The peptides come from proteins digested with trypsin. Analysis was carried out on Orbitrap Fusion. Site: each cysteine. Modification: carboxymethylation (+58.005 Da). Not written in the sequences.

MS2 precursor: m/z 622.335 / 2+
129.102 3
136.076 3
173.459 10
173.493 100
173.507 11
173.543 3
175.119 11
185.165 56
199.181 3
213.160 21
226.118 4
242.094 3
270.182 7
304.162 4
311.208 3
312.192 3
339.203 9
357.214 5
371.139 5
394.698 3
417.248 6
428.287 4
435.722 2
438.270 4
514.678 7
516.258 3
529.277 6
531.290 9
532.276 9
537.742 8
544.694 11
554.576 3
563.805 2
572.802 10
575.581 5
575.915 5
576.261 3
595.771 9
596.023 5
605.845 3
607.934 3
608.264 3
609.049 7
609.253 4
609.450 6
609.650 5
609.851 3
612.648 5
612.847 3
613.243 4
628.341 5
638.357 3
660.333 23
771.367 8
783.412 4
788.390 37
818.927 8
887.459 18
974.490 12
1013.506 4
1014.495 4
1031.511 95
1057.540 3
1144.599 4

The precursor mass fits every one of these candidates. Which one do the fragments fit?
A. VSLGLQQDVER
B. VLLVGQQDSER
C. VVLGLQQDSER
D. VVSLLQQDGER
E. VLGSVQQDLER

Candidate E. The matched b and y ions number 7 for A, 7 for B, 4 for C, 4 for D and 16 for E.

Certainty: 99%
Assignments: {"175.119": "y1", "185.165": "a2", "213.160": "b2", "270.182": "b3", "304.162": "y2", "339.203": "b4-H2O", "357.214": "b4", "394.698": "y6 2+", "417.248": "y3", "435.722": "y7-NH3 2+", "438.270": "b5-H2O", "516.258": "y9 2+", "532.276": "y4", "572.802": "y10 2+", "660.333": "y5", "771.367": "y6-NH3", "788.390": "y6", "887.459": "y7", "974.490": "y8", "1013.506": "y9-H2O", "1014.495": "y9-NH3", "1031.511": "y9", "1144.599": "y10"}